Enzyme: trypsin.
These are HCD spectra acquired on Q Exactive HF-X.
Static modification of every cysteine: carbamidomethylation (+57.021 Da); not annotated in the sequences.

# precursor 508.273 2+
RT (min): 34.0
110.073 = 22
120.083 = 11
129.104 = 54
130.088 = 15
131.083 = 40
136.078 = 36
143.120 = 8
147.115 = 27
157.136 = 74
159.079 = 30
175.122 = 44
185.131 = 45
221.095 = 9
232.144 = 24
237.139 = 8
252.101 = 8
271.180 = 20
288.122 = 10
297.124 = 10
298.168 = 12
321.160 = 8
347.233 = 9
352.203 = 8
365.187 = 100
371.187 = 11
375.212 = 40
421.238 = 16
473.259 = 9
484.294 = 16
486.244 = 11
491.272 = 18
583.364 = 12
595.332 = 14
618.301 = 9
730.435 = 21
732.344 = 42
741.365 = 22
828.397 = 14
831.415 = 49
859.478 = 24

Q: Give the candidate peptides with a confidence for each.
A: ALVNDQPMK, 0.99

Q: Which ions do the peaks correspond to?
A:
- 157.136: a2
- 129.104: y1-H2O
- 831.415: y7
- 185.131: b2
- 732.344: y6
- 375.212: y3
- 147.115: y1
- 130.088: y1-NH3
- 486.244: y4-NH3
- 618.301: y5

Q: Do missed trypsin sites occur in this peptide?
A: It has none.

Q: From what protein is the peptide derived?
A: Cytochrome ubiquinol oxidase subunit I (RAK27_00755, A0AAW9JXV2, Carnobacterium maltaromaticum), residues 243 to 251.

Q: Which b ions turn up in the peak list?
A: b2.

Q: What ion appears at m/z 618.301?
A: m/z 618.301 is labelled y5, which refers to the last 5 residues (DQPMK), charge 1+.